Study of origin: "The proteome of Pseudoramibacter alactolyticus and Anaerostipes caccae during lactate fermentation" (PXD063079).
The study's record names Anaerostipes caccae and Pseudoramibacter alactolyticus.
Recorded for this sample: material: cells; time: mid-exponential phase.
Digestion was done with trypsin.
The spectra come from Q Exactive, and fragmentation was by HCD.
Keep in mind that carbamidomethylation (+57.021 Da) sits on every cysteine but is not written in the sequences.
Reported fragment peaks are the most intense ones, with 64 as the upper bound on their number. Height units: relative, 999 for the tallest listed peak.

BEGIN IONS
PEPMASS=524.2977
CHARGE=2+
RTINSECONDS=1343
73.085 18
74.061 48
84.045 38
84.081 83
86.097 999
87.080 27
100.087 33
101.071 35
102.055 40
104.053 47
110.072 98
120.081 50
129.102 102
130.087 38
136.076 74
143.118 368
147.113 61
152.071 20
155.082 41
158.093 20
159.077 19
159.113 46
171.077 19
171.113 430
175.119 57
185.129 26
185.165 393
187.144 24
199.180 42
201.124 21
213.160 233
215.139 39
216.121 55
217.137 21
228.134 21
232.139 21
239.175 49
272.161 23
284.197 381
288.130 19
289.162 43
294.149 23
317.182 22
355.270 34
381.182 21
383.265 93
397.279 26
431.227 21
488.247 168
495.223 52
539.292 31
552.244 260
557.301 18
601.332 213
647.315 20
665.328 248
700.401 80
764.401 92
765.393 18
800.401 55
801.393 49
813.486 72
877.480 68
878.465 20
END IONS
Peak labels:
147.113 → y1 +K
294.149 → y2 +M[Oxidation]
381.182 → y3 +S
495.223 → y5 +GG
552.244 → y6 +G
665.328 → y7 +L
764.401 → y8 +V
877.480 → y9 +L
171.113 → b2 +AV
284.197 → b3 +L
383.265 → b4 +V
129.102 → y1-H2O
130.087 → y1-NH3
317.182 → y3-CH4SO
431.227 → y5-CH4SO
488.247 → y6-CH4SO
601.332 → y7-CH4SO
647.315 → y7-H2O
700.401 → y8-CH4SO
813.486 → y9-CH4SO
143.118 → a2
355.270 → a4
185.165 → internal-VL-CO
213.160 → internal-VL
228.134 → internal-LGG
84.081 → Imm-K-NH3
86.097 → Imm-L/I
104.053 → Imm-M
Hits:
  AVLVLGGGSM[Oxidation]K (0.99)
Molecular formula: C45H82N12O14S | Calculated mass: 1046.5794 Da | Mass error: +1.4 ppm | Backbone bonds with an ion: 8 of 10 | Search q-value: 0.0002 | From protein: NADPH-dependent butanol dehydrogenase (adh, B0ME48) | Organism: Anaerostipes caccae | Neutral mass: 1046.581 Da